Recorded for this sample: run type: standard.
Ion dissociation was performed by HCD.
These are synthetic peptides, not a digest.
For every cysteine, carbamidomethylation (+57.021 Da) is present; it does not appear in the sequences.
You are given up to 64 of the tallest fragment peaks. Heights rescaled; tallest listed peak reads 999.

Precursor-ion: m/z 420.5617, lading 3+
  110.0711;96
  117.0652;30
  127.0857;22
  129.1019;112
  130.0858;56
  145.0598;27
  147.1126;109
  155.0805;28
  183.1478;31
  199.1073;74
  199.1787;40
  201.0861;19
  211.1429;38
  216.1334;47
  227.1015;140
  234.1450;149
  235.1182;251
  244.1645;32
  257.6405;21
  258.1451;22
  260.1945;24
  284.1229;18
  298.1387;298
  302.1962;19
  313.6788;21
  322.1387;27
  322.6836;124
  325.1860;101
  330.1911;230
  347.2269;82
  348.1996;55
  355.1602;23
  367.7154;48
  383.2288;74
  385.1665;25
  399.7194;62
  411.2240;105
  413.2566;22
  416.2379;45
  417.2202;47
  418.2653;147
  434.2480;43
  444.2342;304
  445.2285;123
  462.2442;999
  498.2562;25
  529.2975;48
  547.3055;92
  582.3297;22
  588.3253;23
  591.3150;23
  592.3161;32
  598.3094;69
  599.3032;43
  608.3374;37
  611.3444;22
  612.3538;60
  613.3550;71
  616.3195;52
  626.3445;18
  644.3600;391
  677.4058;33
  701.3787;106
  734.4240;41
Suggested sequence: HPLNPGPEALSK
Confidence in the match: very high, 99%
Marked peaks: b4 at 462.2442; y6 at 644.3600; b4-H2O at 444.2342; internal PEA at 298.1387; b2 at 235.1182; b3-H2O at 330.1911; y2 at 234.1450; y4 at 418.2653; internal PE at 227.1015; y6^2 at 322.6836; y1-H2O at 129.1019; y1 at 147.1126; y7 at 701.3787; internal PEAL at 411.2240; internal PLN at 325.1860; imm H at 110.0711; y5 at 547.3055; y3 at 347.2269; internal PE-CO at 199.1073; b6-H2O at 598.3094; y8^2 at 399.7194; y1-NH3 at 130.0858; b3 at 348.1996; b6 at 616.3195; y5-H2O at 529.2975; y2-H2O at 216.1334; a4 at 434.2480; internal PL at 211.1429; internal PL-CO at 183.1478; internal PG at 155.0805; internal PEALS at 498.2562; internal GPEA at 355.1602; a6 at 588.3253; internal PG-CO at 127.0857; y6-H2O^2 at 313.6788; internal EA at 201.0861; internal GPE at 284.1229; y6-H2O at 626.3445